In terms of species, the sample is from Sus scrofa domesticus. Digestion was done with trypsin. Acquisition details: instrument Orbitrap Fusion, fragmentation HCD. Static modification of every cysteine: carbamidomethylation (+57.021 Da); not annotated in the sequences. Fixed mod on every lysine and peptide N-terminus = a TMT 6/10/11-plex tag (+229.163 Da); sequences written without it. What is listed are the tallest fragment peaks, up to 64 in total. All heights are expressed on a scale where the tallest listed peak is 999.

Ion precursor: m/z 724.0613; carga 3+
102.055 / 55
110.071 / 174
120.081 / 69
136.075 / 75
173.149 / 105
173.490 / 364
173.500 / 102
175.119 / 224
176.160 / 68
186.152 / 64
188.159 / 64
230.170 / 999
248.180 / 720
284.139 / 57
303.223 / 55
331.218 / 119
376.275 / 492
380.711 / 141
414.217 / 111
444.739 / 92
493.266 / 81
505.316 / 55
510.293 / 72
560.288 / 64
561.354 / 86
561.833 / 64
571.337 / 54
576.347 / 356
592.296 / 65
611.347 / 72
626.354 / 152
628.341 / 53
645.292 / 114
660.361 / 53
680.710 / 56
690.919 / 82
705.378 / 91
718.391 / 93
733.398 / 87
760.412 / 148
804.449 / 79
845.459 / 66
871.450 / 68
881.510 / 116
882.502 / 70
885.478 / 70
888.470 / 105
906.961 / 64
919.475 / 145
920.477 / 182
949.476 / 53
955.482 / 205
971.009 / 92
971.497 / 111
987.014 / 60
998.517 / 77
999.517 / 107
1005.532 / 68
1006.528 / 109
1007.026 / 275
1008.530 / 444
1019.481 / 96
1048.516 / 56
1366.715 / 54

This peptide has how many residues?
Residues: 12.

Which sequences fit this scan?
TTCLVDEEEMKK
ID confidence: 99%
Not ruled out: n/a

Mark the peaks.
E immonium (102.055) | tag ion (230.170) | a1 (303.223) | b1 (331.218) | y1 (376.275) | y5²⁺ (561.833) | b3 (592.296) | y6²⁺ (626.354) | b4 (705.378) | p-NH3³⁺ (718.391) | y8²⁺ (733.398) | b5 (804.449) | b6 (919.475) | y11²⁺ (920.477) | b7 (1048.516) | y7 (1366.715)

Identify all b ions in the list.
b1, b3, b4, b5, b6 and b7.

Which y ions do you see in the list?
y1, y5, y6, y7, y8 and y11.